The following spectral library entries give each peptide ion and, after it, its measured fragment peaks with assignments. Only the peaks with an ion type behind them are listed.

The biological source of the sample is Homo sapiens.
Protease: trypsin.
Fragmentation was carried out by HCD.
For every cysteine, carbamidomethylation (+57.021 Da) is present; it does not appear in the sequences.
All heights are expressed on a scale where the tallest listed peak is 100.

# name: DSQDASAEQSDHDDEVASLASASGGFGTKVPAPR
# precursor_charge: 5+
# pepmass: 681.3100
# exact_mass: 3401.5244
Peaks
101.071 -- 12 imm(Q), 120.081 -- 17 imm(F), 131.082 -- 10 internal-AS-28, 159.077 -- 6 internal-AS, 173.129 -- 12 internal-SL-28, 175.071 -- 6 a2, 175.119 -- 10 y1, 201.123 -- 12 internal-SL
203.066 -- 11 b2, 244.093 -- 4 internal-QD, 313.115 -- 6 b3-18, 331.125 -- 6 b3, 440.262 -- 28 y4, 446.151 -- 4 b4, 486.786 -- 5 y9^2, 517.190 -- 5 b5
522.303 -- 5 y5-17, 539.330 -- 5 y5, 543.806 -- 18 y11^2, 587.323 -- 44 y12^2, 622.841 -- 31 y13^2, 666.358 -- 100 y14^2, 692.870 -- 10 y15-18^2, 693.371 -- 11 y15-18^2 iso1
701.877 -- 77 y15^2, 758.415 -- 11 y16^2, 792.927 -- 5 y17-18^2, 801.933 -- 15 y17^2, 806.782 -- 11 b15-18^2, 815.789 -- 14 b15^2, 828.440 -- 4 y18-18^2, 865.321 -- 15 b16^2
900.843 -- 11 b17^2, 935.352 -- 10 b18-18^2
//
How sure: high, 99%

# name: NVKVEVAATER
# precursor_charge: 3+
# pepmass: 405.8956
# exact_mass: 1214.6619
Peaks
112.088 -- 5 imm(R-17), 158.093 -- 8 y1-17, 175.120 -- 92 y1, 186.124 -- 26 a2, 214.120 -- 6 b2, 229.120 -- 5 internal-VE, 265.143 -- 6 y5-18^2, 304.163 -- 8 y2
325.188 -- 8 b3-17, 387.198 -- 7 y3-18, 441.281 -- 10 b4, 458.241 -- 14 y4-18, 459.225 -- 10 y4-17, 476.249 -- 100 y4, 529.273 -- 13 y5-18, 547.286 -- 86 y5
553.303 -- 8 b5-17, 570.333 -- 41 b5, 669.392 -- 12 b6, 775.396 -- 12 y7
//
How sure: high, 99%